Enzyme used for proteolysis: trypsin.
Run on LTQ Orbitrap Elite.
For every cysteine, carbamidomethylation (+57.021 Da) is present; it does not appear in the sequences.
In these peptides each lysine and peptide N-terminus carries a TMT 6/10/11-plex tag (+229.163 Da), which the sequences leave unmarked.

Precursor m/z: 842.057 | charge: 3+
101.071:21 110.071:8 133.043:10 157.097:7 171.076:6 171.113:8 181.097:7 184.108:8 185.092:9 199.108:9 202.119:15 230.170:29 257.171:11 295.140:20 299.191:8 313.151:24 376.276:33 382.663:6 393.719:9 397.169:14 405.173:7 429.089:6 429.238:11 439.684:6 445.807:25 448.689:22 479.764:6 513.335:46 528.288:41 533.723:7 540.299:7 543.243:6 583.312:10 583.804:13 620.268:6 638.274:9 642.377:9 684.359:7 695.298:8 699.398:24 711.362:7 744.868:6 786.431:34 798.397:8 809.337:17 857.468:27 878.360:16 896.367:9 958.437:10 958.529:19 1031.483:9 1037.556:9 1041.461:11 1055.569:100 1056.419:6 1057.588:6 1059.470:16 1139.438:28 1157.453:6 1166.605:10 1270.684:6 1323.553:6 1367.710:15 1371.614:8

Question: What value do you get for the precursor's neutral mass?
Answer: The expression (m/z − 1.00728) × 3 evaluates to 2523.149 Da.

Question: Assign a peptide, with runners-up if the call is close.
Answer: S(+79.97)GPSGNSCTPSQPTASGEHK (0.98)

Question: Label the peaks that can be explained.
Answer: Imm-Q = 101.071 | Imm-H = 110.071 | Imm-C(cam) = 133.043 | int(PS-28) = 157.097 | int(TP-28) = 171.113 | int(TP-18) = 181.097 | int(PS) = 185.092 | int(TP) = 199.108 | intact tag = 230.170 | y2^2 = 257.171 | int(PSQ-18) = 295.140 | int(PSQ) = 313.151 | y1 = 376.276 | y5^2 = 393.719 | b1 = 397.169 | y6^2 = 429.238 | y7^2 = 479.764 | y2 = 513.335 | y8^2 = 528.288 | b4-98 = 540.299 | int(PTASGE) = 543.243 | y9-18^2 = 583.312 | y9-17^2 = 583.804 | b4-18 = 620.268 | b4 = 638.274 | y3 = 642.377 | y11^2 = 684.359 | b5 = 695.298 | y4 = 699.398 | b6-98 = 711.362 | y5 = 786.431 | b7-98 = 798.397 | b6 = 809.337 | y6 = 857.468 | b7-18 = 878.360 | b7 = 896.367 | y8-18 = 1037.556 | y8 = 1055.569 | b9-98 = 1059.470 | b9-18 = 1139.438 | b9 = 1157.453 | y9-17 = 1166.605 | y11 = 1367.710 | b12-98 = 1371.614

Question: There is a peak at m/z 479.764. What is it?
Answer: Assignment for m/z 479.764: y7^2, i.e. the last 7 residues (TASGEHK), charge 2+.

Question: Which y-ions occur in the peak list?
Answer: y1, y2, y3, y4, y5, y6, y7, y8 and y11.